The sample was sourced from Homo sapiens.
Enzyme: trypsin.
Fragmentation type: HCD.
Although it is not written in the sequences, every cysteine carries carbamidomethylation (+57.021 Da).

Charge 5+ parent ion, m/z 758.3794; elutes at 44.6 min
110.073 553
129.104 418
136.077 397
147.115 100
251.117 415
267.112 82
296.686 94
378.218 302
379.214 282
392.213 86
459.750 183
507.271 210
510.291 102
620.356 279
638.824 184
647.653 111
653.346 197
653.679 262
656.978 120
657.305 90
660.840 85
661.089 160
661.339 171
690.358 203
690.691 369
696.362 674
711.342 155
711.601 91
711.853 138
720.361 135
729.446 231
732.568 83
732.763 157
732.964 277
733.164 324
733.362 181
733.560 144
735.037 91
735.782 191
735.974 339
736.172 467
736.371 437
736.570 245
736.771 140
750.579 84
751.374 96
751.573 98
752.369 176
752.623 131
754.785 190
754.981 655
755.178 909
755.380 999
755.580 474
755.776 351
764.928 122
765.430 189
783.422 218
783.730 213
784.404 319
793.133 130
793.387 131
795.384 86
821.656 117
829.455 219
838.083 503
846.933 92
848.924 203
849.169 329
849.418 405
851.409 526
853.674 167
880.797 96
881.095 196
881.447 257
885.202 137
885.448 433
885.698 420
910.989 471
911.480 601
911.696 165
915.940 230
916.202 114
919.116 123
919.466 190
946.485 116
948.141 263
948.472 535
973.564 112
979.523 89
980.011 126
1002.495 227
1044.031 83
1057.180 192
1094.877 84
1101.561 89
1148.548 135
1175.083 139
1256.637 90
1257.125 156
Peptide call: (+42.01)-AHKQIYYSDKYFDEHYEYRHVMLPRELSK (0.99)
Chemical formula: C174H251N45O49S
Monoisotopic mass: 3786.8253 Da
Precursor error: +9.3 ppm
Backbone bonds with an ion: 19 of 28
Measured neutral mass: 3786.861 Da
Order taken from the database: A1-H2, Y18-V21, M22-L23, P24-S28
Fragment matches: immonium H at 110.073 | y1-H2O at 129.104 | immonium Y at 136.077 | y1 at 147.115 | b2 at 251.117 | b3 at 379.214 | b6^2 at 392.213 | b4 at 507.271 | y12^3 at 510.291 | b5 at 620.356 | b10^2 at 638.824 | y15^3 at 653.346 | y15^3 iso1 at 653.679 | y16^3 at 696.362 | b11-H2O^2 at 711.342 | b11-NH3^2 at 711.853 | b11^2 at 720.361 | y6 at 729.446 | prec-H2O^5 at 754.785 | prec-NH3^5 at 754.981 | prec-NH3^5 iso1 at 755.178 | prec-NH3^5 iso2 at 755.380 | prec-NH3^5 iso3 at 755.580 | y12^2 at 764.928 | y12^2 iso1 at 765.430 | b6 at 783.422 | y18^3 at 783.730 | y13^2 at 829.455 | y19^3 at 838.083 | b13^2 at 851.409 | y20^3 at 880.797 | y14^2 at 910.989 | b14^2 at 915.940 | y21^3 at 919.116 | b7 at 946.485 | y22^3 at 948.141 | y22^3 iso1 at 948.472 | y8 at 973.564 | y15^2 at 979.523 | y23^3 at 1002.495 | y16^2 at 1044.031 | y17^2 at 1101.561 | b9 at 1148.548 | y18^2 at 1175.083 | y19^2 at 1256.637